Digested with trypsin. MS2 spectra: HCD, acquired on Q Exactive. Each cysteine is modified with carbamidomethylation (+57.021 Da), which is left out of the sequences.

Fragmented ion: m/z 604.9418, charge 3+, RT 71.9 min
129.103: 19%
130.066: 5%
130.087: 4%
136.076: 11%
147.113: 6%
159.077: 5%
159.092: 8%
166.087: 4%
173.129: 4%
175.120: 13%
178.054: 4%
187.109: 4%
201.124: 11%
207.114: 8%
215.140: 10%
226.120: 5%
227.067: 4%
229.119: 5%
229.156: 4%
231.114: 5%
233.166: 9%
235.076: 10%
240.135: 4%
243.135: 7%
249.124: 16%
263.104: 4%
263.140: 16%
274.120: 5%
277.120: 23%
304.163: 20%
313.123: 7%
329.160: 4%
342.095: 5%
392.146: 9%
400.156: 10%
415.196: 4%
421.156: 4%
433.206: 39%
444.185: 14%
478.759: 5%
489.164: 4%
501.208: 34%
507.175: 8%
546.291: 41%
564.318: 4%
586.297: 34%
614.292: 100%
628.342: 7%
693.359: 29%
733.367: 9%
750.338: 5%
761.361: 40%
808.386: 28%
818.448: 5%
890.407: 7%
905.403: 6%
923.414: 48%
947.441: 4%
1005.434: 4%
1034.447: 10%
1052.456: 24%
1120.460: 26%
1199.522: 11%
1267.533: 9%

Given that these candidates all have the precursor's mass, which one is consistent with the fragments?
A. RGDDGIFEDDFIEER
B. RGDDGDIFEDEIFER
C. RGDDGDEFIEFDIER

Option: A; peptide: RGDDGIFEDDFIEER.

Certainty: near certain
Fragment ions:
175.120,y1
215.140,int(IE-CO)
243.135,int(IE)
249.124,int(FE-CO)
263.104,int(DF)
277.120,int(FE)
304.163,y2
329.160,b3
392.146,int(FED)
415.196,y3-H2O
433.206,y3
444.185,b4
501.208,b5
507.175,int(FEDD)
546.291,y4
586.297,a6
614.292,b6
693.359,y5
733.367,a7
761.361,b7
808.386,y6
890.407,b8
905.403,y7-H2O
923.414,y7
1005.434,b9
1034.447,y8-H2O
1052.456,y8
1120.460,b10
1199.522,y9
1267.533,b11